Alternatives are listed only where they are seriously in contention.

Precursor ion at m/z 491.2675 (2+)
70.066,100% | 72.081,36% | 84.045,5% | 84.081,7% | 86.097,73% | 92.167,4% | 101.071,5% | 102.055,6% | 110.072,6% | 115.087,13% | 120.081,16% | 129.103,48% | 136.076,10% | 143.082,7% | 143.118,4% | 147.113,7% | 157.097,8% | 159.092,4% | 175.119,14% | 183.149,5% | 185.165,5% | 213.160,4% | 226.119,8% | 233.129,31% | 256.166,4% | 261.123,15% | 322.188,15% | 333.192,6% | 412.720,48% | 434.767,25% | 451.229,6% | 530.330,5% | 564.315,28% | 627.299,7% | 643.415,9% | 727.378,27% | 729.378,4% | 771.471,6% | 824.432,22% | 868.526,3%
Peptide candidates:
  GVPYLEFR via the M+1 peak 90%
  AALVMYWK 5%
More than one sequence is compatible with the scan.
Modifications: none | Chemical formula: C47H69N11O12 | Explained intensity: 77% | Precursor neutral mass: 980.520 Da (M+1 peak)
What each peak is, assuming the first: 70.066 is Imm-P | 72.081 is Imm-V | 84.045 is Imm-E-18 | 86.097 is Imm-L/I | 102.055 is Imm-E | 120.081 is Imm-F | 129.103 is a2 | 136.076 is Imm-Y | 157.097 is b2 | 175.119 is y1 | 233.129 is internal-PY-28 | 261.123 is internal-PY | 322.188 is y2 | 412.720 is y6^2 | 451.229 is y3 | 564.315 is y4 | 727.378 is y5 | 824.432 is y6

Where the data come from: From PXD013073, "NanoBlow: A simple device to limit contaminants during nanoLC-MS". The sample was sourced from Mus musculus. Sample details: material: brain tryptic digest; dose: 100 ng peptide injected. The sample was digested using trypsin. Spectra from Q Exactive, fragmentation method HCD.